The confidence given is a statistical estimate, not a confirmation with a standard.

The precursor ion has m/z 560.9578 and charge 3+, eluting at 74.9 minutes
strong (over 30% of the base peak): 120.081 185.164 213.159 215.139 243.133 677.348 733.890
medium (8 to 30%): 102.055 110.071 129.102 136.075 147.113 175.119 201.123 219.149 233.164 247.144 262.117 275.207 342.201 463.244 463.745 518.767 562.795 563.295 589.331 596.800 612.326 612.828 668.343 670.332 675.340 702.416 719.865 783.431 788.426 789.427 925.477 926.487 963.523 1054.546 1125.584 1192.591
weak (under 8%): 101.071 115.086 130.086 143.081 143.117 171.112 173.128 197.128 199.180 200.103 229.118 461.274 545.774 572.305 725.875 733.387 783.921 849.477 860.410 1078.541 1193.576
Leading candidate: LEVFNDNFIQADKK [99%]
Modifications: none | Share of listed intensity explained: 37% | Backbone bonds with an ion: 11 of 13 | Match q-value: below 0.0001 | Neutral mass: 1679.852 Da | Residues the ladder does not order: L1-E2, A11-D12
Assignments: 147.113 y_1, 275.207 y_2, 461.274 y_4, 589.331 y_5, 702.416 y_6, 849.477 y_7, 963.523 y_8, 1078.541 y_9, 1192.591 y_10, 596.800 y_10++, 670.332 y_11++, 719.865 y_12++, 243.133 b_2, 342.201 b_3, 129.102 y_1-H2O, 130.086 y_1-NH3, 572.305 y_5-NH3, 215.139 a_2, 101.071 immonium Q, 102.055 immonium E, 120.081 immonium F

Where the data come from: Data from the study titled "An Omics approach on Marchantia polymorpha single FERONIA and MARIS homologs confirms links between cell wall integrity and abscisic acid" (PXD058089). Species: Marchantia polymorpha. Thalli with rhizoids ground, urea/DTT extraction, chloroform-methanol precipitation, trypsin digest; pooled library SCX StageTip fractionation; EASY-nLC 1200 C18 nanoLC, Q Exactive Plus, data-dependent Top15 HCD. Sample conditions: run type: fraction series; material: thallus with rhizoids; pooled conditions: Tak-1, Tak-2, Mpfer-1, Mpmri-1; extract: strong cation exchange fractionation; fraction: SCX fraction 8. The proteins had been digested by trypsin. Fragmentation was carried out by HCD, with Q Exactive Plus as the instrument.